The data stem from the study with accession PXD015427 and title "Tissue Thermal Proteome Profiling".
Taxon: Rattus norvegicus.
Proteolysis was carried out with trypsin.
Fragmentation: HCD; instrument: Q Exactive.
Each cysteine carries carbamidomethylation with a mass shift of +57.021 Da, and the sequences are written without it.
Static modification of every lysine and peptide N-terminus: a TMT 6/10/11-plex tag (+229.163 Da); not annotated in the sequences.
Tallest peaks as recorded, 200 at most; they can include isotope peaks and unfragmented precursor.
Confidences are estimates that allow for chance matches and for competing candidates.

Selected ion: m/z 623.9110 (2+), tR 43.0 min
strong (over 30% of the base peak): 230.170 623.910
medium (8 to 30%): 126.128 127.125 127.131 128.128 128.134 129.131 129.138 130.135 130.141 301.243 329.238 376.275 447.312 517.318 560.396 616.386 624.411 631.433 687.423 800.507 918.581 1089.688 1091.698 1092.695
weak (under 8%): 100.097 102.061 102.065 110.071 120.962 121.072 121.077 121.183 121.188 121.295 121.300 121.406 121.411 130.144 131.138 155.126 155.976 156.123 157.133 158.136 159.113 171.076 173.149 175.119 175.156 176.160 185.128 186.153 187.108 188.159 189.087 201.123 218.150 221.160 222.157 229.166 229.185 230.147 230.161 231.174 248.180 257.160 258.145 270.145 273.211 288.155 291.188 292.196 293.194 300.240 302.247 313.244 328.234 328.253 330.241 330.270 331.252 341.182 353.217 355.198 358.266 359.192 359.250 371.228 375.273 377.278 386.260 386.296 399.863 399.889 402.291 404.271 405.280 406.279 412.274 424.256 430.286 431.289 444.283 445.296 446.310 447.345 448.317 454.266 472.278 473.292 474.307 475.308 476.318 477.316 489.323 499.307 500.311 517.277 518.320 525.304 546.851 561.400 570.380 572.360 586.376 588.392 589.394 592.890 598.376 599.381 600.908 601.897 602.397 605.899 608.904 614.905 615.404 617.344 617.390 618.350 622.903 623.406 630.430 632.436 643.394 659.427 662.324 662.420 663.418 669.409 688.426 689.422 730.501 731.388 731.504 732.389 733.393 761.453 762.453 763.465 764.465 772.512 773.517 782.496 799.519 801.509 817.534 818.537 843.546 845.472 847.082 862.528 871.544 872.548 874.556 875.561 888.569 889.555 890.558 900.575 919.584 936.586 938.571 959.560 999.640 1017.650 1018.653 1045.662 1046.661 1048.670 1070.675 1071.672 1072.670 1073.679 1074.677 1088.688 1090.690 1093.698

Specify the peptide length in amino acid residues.
Residues: 8.

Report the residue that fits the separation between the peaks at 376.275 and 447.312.
For a gap of 71.037, the match is alanine (A), with residue mass 71.037.

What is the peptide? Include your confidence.
VTSVALAK [99%]

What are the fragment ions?
reporter 126.128
reporter 127.125
reporter 127.131
reporter 128.128
reporter 128.134
reporter 129.131
reporter 129.138
reporter 130.135
reporter 130.141
reporter 130.144
reporter 131.138
internal AL-CO 157.133
internal SV-CO 159.113
internal TS-H2O 171.076
internal AL 185.128
internal SV 187.108
internal TS 189.087
tag ion 230.170
tag ion iso1 231.174
internal SVA 258.145
internal TSV-H2O 270.145
internal TSV 288.155
a(1) 301.243
a(1) iso1 302.247
b(1) 329.238
b(1) iso1 330.241
y(1)-H2O 358.266
internal TSVA 359.192
y(1)-NH3 359.250
internal SVAL 371.228
y(1) 376.275
y(1) iso1 377.278
a(2) 402.291
b(2)-H2O 412.274
b(2) 430.286
b(2) iso1 431.289
y(2) 447.312
y(2) iso1 448.317
a(3) 489.323
b(3)-H2O 499.307
b(3)-H2O iso1 500.311
b(3) 517.318
b(3) iso1 518.320
y(3) 560.396
y(3) iso1 561.400
a(4) 588.392
a(4) iso1 589.394
b(4)-H2O 598.376
b(4)-H2O iso1 599.381
precursor-H2O++ 614.905
precursor-H2O++ iso1 615.404
b(4) 616.386
b(4) iso1 617.390
precursor++ 623.910
precursor++ iso1 624.411
y(4) 631.433
y(4) iso1 632.436
a(5) 659.427
b(5)-H2O 669.409
b(5) 687.423
b(5) iso1 688.426
y(5) 730.501
y(5) iso1 731.504
a(6) 772.512
a(6) iso1 773.517
b(6)-H2O 782.496
y(6)-H2O 799.519
b(6) 800.507
b(6) iso1 801.509
y(6) 817.534
y(6) iso1 818.537
a(7) 843.546
b(7) 871.544
b(7) iso1 872.548
y(7)-H2O 900.575
y(7) 918.581
y(7) iso1 919.584

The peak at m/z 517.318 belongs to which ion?
mz=517.318; ion=b(3); description=the first 3 residues (VTS), charge 1+